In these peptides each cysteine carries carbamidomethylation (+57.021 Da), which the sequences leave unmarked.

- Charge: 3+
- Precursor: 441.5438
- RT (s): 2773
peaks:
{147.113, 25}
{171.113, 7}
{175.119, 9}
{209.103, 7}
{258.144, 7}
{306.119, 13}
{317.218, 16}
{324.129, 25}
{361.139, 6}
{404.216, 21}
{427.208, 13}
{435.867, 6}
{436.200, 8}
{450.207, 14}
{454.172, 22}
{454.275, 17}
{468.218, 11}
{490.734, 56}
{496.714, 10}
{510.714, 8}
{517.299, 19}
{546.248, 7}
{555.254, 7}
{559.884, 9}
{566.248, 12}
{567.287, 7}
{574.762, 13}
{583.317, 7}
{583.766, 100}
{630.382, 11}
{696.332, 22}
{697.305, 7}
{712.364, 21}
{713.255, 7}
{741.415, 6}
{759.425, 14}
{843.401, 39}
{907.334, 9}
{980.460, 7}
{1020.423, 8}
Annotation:
583.766	y10 2+
490.734	y8 2+
843.401	y7
324.129	GEH internal
147.113	y1
712.364	y6
454.275	y4
317.218	y3
306.119	GEH-H2O internal
574.762	y10-H2O 2+
436.200	precursor-NH3 3+ M+1
555.254	y9 2+
583.317	y5
980.460	y8
546.248	y9-H2O 2+
171.113	GI internal
435.867	precursor-NH3 3+
Peptide: (+43.01)-IGEHMEEHGIK - 99%
PTMs: carbamylation on the N-terminus | Monoisotopic mass: 1321.6085 Da | Precursor error: +0.8 ppm | Backbone bonds with an ion: 9 of 10 | From protein: Thioredoxin reductase 1, cytoplasmic (TXNRD1, Q16881) | Taxon: Homo sapiens | Residues the ladder does not order: G9-I10

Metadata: Origin (species): Homo sapiens. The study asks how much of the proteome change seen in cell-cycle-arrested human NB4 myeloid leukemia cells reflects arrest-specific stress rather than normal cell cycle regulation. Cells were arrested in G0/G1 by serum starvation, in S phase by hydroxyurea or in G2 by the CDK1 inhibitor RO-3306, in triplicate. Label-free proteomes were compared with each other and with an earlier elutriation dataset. Sample details: strain: NB4; material: cells; medium: RPMI-1640; method: label-free nanoLC-MS/MS, Q Exactive, Top10 HCD. Peptides were generated by digestion with trypsin. The technique used to fragment the peptides was HCD.